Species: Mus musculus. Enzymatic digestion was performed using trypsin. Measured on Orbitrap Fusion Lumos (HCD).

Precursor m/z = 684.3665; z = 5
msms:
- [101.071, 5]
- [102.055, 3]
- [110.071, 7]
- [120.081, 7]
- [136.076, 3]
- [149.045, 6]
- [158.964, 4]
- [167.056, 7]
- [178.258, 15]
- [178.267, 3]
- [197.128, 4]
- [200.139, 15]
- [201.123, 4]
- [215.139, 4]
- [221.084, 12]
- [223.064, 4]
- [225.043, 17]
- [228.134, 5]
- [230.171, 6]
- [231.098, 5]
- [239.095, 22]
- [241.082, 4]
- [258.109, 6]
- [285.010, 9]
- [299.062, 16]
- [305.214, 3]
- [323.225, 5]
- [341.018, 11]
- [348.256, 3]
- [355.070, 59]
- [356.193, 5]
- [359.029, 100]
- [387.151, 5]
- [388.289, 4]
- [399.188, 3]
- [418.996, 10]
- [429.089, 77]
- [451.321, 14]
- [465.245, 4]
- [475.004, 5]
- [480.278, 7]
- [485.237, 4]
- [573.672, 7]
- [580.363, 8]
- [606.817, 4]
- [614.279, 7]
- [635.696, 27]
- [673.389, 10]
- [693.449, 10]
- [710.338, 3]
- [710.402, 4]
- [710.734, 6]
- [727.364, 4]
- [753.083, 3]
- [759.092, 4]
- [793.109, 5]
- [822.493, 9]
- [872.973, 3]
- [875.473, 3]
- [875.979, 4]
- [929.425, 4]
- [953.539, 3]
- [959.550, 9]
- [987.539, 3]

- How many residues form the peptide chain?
  A total of 25 residues.

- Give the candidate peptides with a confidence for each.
  NLQEEISDLTEQLGEGGK[TMTpro]NVHELEK[TMTpro] (prob. 99%)

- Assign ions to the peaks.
  451.321: y1+; 580.363: y2+; 693.449: y3+; 822.493: y4+; 959.550: y5+; 480.278: y5++; 573.672: y10+++; 635.696: y12+++; 673.389: y13+++; 759.092: y15+++; 228.134: b2+; 356.193: b3+; 485.237: b4+; 614.279: b5+; 727.364: b6+; 929.425: b8+; 710.338: b6-NH3+; 200.139: a2+; 387.151: int. QEE; 101.071: immonium Q; 102.055: immonium E; 110.071: immonium H; 305.214: intact tag

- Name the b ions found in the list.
  b2, b3, b4, b5, b6 and b8.

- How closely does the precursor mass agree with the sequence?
  The m/z calculates to 684.3657, so the error is +1.2 ppm.

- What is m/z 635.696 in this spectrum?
  m/z 635.696 = y12+++; the last 12 residues (GEGGKNVHELEK), charge 3+.

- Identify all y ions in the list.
  y1, y2, y3, y4, y5, y10, y12, y13 and y15.